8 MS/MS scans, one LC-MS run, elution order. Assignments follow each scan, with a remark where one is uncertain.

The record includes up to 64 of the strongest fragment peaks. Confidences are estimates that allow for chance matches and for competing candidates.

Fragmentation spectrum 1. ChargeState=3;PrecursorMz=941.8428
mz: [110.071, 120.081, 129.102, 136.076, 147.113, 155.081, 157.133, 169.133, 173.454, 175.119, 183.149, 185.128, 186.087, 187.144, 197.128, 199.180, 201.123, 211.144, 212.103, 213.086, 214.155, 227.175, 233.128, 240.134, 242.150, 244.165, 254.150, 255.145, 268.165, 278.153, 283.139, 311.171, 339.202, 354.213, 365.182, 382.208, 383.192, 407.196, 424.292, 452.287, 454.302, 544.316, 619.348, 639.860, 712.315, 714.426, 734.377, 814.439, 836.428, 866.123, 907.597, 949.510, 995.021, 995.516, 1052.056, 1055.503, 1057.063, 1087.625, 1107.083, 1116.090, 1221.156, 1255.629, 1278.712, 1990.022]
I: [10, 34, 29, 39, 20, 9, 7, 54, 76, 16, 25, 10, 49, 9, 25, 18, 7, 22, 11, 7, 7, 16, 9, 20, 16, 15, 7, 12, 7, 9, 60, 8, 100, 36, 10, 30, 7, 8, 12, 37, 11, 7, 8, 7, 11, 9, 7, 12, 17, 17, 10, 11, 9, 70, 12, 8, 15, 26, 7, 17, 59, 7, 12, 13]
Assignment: ANPVPIQIPIGAEEN(+0.98)FKGVIDLVEMK via the M+1 peak 0.90
Organism: Sulfurospirillum multivorans
Peak annotations: 120.081 -> immonium F, 129.102 -> y1-H2O, 147.113 -> y1, 186.087 -> b2, 242.150 -> internal IGA, 255.145 -> a3, 268.165 -> internal PIG, 278.153 -> y2, 283.139 -> b3, 311.171 -> internal NPV, 339.202 -> internal PIQ, 354.213 -> a4, 365.182 -> b4-NH3, 382.208 -> b4, 407.196 -> y3, 452.287 -> internal PIQI, 619.348 -> y5, 639.860 -> y11++, 734.377 -> y6, 995.516 -> y18++, 1052.056 -> y19++, 1107.083 -> y20-H2O++, 1116.090 -> y20++, 1221.156 -> y22++, 1278.712 -> y11, 1990.022 -> y18

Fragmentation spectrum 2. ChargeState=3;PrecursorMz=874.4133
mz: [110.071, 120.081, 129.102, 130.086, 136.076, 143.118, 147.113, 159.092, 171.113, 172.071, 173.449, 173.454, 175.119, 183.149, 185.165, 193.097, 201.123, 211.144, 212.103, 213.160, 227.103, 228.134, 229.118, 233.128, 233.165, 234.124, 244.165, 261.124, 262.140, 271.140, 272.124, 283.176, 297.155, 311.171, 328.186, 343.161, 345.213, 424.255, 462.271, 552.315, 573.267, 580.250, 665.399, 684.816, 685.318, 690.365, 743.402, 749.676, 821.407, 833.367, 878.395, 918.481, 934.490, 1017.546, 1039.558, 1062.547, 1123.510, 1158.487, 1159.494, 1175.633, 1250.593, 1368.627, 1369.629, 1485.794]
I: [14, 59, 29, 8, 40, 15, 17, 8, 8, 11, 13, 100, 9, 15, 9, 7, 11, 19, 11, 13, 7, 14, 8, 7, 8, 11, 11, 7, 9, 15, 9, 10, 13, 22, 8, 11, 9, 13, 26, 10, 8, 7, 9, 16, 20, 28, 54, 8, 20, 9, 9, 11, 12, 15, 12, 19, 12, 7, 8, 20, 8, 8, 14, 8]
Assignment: LPYPMSWFLDPIGMHSSSYFDK via the M+3 peak 0.90
Organism: Sulfurospirillum multivorans
Peak annotations: 110.071 -> immonium H, 120.081 -> immonium F, 129.102 -> y1-H2O, 130.086 -> y1-NH3, 136.076 -> immonium Y, 147.113 -> y1, 159.092 -> immonium W, 183.149 -> a2, 211.144 -> b2, 262.140 -> y2, 684.816 -> y12++, 685.318 -> y12++ iso1, 833.367 -> y7, 1158.487 -> y10, 1159.494 -> y10 iso1, 1250.593 -> b10, 1368.627 -> y12, 1369.629 -> y12 iso1

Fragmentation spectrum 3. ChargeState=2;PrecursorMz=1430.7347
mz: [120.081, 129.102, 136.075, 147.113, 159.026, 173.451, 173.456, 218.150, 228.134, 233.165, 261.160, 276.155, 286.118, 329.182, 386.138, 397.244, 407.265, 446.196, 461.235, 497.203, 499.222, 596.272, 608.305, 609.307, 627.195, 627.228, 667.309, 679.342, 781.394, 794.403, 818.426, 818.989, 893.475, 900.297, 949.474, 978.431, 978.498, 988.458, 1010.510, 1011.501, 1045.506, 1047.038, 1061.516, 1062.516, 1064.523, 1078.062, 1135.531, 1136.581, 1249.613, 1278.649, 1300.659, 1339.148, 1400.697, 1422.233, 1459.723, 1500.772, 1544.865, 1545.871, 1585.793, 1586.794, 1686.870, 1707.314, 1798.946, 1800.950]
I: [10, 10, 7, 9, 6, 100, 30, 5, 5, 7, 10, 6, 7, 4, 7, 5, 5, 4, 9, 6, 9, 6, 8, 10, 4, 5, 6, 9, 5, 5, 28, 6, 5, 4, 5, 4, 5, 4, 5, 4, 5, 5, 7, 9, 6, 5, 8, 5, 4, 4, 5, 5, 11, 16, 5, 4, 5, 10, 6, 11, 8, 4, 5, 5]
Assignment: LFLTDDENLLVSVFKDDLTAFNAEK via the M+3 peak 0.90
Organism: Sulfurospirillum multivorans
Peak annotations: 120.081 -> immonium F, 129.102 -> y1-H2O, 147.113 -> y1, 233.165 -> a2, 261.160 -> b2, 276.155 -> y2, 329.182 -> y3-H2O, 461.235 -> y4, 608.305 -> y5, 609.307 -> y5 iso1, 679.342 -> y6, 893.475 -> y8, 1061.516 -> b9, 1062.516 -> b9 iso1

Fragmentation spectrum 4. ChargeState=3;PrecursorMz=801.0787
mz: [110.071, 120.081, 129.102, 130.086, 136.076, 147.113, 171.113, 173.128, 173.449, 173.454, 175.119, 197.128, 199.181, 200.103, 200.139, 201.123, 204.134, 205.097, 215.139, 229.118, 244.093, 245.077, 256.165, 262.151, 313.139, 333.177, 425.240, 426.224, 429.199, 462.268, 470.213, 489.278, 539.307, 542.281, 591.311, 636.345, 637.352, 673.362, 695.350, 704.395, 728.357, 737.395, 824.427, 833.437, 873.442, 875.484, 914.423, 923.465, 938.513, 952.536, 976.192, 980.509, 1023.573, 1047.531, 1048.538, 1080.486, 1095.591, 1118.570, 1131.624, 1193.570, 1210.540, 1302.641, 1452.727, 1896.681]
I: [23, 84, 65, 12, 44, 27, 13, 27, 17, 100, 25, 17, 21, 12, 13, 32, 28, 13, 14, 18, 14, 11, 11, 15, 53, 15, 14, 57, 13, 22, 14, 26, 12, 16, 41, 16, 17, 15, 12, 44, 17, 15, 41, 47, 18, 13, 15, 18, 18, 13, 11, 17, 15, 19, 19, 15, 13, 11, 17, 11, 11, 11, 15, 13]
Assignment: LIENLIIDYDEMLSTFGGVTR via the M+2 peak 0.80
Peak annotations: 120.081 -> immonium F, 136.076 -> immonium Y, 175.119 -> y1, 199.181 -> a2, 489.278 -> y5, 636.345 -> y6, 637.352 -> y6 iso1, 737.395 -> y7, 824.427 -> y8

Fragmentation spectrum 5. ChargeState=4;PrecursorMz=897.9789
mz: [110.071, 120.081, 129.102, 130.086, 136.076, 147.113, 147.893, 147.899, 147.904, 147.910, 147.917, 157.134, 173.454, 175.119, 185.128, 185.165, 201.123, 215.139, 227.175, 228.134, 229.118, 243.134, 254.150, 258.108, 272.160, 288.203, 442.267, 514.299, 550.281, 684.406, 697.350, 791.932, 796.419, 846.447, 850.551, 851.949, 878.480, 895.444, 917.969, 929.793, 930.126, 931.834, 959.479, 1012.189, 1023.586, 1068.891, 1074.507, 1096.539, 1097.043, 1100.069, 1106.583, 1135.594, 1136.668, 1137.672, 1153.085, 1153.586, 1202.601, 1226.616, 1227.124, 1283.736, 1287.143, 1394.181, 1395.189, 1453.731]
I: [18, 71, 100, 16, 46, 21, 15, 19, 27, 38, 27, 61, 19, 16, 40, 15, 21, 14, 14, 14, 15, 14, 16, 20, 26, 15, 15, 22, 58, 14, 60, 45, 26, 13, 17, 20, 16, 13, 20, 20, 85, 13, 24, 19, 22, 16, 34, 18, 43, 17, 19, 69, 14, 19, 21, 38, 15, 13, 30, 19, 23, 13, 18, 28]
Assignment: AISLGIKPENIFIEDLKEEFVKDYVFPMFR via the M+1 peak 0.99
Organism: Sulfurospirillum multivorans
Peak annotations: 120.081 -> immonium F, 136.076 -> immonium Y, 157.134 -> a2, 175.119 -> y1, 185.128 -> b2, 201.123 -> internal IS, 215.139 -> internal IE-CO, 228.134 -> internal NI, 229.118 -> internal DL, 243.134 -> internal IE, 254.150 -> b3-H2O, 272.160 -> b3, 442.267 -> b5, 550.281 -> y4, 697.350 -> y5, 796.419 -> y6, 917.969 -> y14++, 959.479 -> y7, 1023.586 -> b10, 1074.507 -> y8, 1096.539 -> y17++, 1097.043 -> y17++ iso1, 1135.594 -> b20-NH3++, 1136.668 -> b11, 1137.672 -> b11 iso1, 1153.085 -> y18++, 1153.586 -> y18++ iso1, 1202.601 -> y9, 1226.616 -> y19++, 1227.124 -> y19++ iso1, 1283.736 -> b12

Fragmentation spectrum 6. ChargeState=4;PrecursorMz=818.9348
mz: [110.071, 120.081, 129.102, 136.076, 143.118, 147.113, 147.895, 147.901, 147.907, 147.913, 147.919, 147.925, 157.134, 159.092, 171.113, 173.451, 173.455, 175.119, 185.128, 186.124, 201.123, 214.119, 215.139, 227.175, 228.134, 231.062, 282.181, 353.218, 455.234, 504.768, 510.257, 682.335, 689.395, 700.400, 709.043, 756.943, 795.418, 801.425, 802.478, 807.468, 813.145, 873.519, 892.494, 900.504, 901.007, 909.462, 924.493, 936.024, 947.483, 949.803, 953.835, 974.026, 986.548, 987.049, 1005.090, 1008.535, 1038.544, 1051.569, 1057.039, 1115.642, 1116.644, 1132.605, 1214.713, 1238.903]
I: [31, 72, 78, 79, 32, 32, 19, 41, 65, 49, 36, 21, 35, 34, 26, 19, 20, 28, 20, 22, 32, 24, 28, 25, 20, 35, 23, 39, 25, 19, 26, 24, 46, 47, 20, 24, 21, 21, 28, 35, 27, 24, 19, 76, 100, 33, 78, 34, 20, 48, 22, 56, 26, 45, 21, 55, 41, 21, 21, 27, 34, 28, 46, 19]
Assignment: INHM(+15.99)GLINVYETAWTLNAVELALSELGKR via the M+1 peak 0.75 / INH(+15.99)MGLINVYETAWTLNAVELALSELGKR via the M+1 peak 0.20
Organism: Sulfurospirillum multivorans
Peak annotations, taking the likeliest candidate: 110.071 -> immonium H, 136.076 -> immonium Y, 159.092 -> immonium W, 175.119 -> y1, 228.134 -> b2, 455.234 -> b8++, 504.768 -> b9++, 682.335 -> b6, 689.395 -> y6, 700.400 -> y13++, 756.943 -> y14++, 795.418 -> b7, 802.478 -> y7, 807.468 -> y15++, 873.519 -> y8, 900.504 -> y16++, 901.007 -> y16++ iso1, 909.462 -> b8, 936.024 -> y17++, 986.548 -> y18++, 987.049 -> y18++ iso1, 1008.535 -> b9, 1115.642 -> y10, 1116.644 -> y10 iso1, 1132.605 -> y20++, 1214.713 -> y11

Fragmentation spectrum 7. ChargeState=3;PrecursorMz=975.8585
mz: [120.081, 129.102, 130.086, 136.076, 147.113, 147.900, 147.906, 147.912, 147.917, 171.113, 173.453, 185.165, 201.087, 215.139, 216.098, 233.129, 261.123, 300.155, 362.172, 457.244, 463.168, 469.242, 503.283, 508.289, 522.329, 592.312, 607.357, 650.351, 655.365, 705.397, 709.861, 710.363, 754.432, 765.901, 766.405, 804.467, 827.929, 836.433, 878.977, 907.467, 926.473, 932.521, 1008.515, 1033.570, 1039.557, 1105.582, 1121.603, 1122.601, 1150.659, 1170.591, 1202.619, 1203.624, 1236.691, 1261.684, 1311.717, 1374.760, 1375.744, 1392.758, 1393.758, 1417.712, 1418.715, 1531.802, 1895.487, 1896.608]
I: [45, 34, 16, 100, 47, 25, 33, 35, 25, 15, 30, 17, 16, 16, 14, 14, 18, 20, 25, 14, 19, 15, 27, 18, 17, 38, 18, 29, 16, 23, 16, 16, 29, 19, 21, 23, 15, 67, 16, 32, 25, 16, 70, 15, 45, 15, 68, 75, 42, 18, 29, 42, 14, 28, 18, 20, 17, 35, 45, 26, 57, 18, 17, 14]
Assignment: LVTGHVFGDIYTGGIGTILTAWFNELK via the M+3 peak 0.99
Organism: Sulfurospirillum multivorans
Peak annotations: 120.081 -> immonium F, 129.102 -> y1-H2O, 130.086 -> y1-NH3, 136.076 -> immonium Y, 147.113 -> y1, 171.113 -> internal GI, 185.165 -> a2, 215.139 -> internal TI, 216.098 -> internal TGG, 503.283 -> y4, 508.289 -> b5, 607.357 -> b6, 650.351 -> y5, 754.432 -> b7, 765.901 -> b15++, 766.405 -> b15++ iso1, 836.433 -> y6, 907.467 -> y7, 926.473 -> b9, 1008.515 -> y8, 1039.557 -> b10, 1121.603 -> y9, 1122.601 -> y9 iso1, 1202.619 -> b11, 1203.624 -> b11 iso1, 1392.758 -> y12, 1393.758 -> y12 iso1, 1417.712 -> b14, 1418.715 -> b14 iso1

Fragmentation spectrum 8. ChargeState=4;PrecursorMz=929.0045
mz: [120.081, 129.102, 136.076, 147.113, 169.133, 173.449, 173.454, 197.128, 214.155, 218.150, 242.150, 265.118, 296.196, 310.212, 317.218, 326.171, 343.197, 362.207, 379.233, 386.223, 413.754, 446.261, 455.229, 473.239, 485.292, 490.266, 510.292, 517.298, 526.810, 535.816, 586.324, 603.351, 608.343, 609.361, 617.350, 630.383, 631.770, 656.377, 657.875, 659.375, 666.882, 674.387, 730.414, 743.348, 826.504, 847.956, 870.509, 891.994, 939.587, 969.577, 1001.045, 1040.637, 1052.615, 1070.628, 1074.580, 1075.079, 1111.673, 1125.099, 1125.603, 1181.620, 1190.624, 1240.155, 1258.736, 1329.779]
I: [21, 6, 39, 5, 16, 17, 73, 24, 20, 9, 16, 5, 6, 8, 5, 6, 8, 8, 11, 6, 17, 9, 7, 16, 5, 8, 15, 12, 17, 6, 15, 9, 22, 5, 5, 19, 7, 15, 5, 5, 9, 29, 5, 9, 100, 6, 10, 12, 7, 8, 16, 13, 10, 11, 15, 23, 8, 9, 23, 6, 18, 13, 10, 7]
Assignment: QITFLAPVVTYVMTFFAGTGHTAFATLPVIAEVAK via the M+1 peak 0.99
Organism: Sulfurospirillum multivorans
Peak annotations: 120.081 -> immonium F, 129.102 -> y1-H2O, 136.076 -> immonium Y, 147.113 -> y1, 169.133 -> internal PV-CO, 197.128 -> internal PV, 214.155 -> a2, 218.150 -> y2, 242.150 -> b2, 265.118 -> internal TY, 296.196 -> internal PVV, 310.212 -> internal LPV, 317.218 -> y3, 326.171 -> b3-NH3, 343.197 -> b3, 362.207 -> internal ITF, 413.754 -> y8++, 446.261 -> y4, 473.239 -> b4-NH3, 490.266 -> b4, 510.292 -> internal PVIAE, 517.298 -> y5, 586.324 -> b5-NH3, 603.351 -> b5, 609.361 -> internal PVIAEV, 630.383 -> y6, 656.377 -> b6-H2O, 659.375 -> internal PVVTYV, 674.387 -> b6, 826.504 -> y8, 870.509 -> b8, 891.994 -> y18++, 939.587 -> y9, 969.577 -> b9, 1001.045 -> y20++, 1040.637 -> y10, 1052.615 -> b10-H2O, 1070.628 -> b10, 1074.580 -> y21++, 1075.079 -> y21++ iso1, 1111.673 -> y11, 1125.099 -> y22++, 1125.603 -> y22++ iso1, 1181.620 -> y23-H2O++, 1190.624 -> y23++, 1240.155 -> y24++, 1258.736 -> y12, 1329.779 -> y13

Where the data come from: Species listed for the study: Sulfurospirillum multivorans and Sulfurospirillum cavolei NBRC 109482. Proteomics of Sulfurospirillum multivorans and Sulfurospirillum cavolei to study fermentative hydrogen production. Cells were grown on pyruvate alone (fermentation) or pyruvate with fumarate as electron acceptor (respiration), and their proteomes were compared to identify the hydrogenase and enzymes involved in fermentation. Sample details: material: cells; extract: crude extract, short SDS gel cleanup. The protein sample was treated with trypsin for digestion. The peptide ions were fragmented by HCD; the mass spectrometer was Orbitrap Fusion.